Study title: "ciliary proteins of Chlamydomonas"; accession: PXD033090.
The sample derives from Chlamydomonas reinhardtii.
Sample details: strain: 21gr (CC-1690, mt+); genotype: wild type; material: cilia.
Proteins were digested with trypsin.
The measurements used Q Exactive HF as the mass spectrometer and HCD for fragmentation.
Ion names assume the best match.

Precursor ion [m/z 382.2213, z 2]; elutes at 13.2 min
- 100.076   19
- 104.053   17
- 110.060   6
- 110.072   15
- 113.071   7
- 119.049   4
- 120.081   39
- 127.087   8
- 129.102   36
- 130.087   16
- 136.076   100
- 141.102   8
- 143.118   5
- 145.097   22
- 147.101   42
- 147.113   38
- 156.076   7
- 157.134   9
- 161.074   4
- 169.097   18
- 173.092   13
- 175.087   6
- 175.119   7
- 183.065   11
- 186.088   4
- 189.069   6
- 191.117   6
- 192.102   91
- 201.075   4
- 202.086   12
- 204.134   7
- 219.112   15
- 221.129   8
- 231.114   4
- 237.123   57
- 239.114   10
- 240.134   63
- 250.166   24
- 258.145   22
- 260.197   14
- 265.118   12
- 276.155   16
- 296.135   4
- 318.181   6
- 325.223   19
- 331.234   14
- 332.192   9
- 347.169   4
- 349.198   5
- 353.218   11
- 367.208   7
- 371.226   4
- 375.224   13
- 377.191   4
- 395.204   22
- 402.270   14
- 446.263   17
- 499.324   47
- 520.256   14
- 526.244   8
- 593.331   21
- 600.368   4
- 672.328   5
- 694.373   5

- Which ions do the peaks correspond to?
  [(147.11, "y1 +K"), (260.20, "y2 +L"), (331.23, "y3 +A"), (402.27, "y4 +A"), (499.32, "y5 +P"), (250.17, "y5^2"), (600.37, "y6 +T"), (265.12, "b2 +YT"), (129.10, "y1-H2O"), (130.09, "y1-NH3"), (237.12, "a2"), (240.13, "internal-PAA"), (353.22, "internal-PAAL"), (136.08, "immonium Y")]

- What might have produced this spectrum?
  YTPAALK [99%]

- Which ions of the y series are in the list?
  y1, y2, y3, y4, y5 and y6.

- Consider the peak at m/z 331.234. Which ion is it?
  The identity of the m/z 331.234 peak is y3: the last 3 residues (ALK), charge 1+.

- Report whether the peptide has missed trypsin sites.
  No.

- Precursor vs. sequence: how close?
  The calculated m/z equals 382.2211; accordingly, the error equals +0.6 ppm.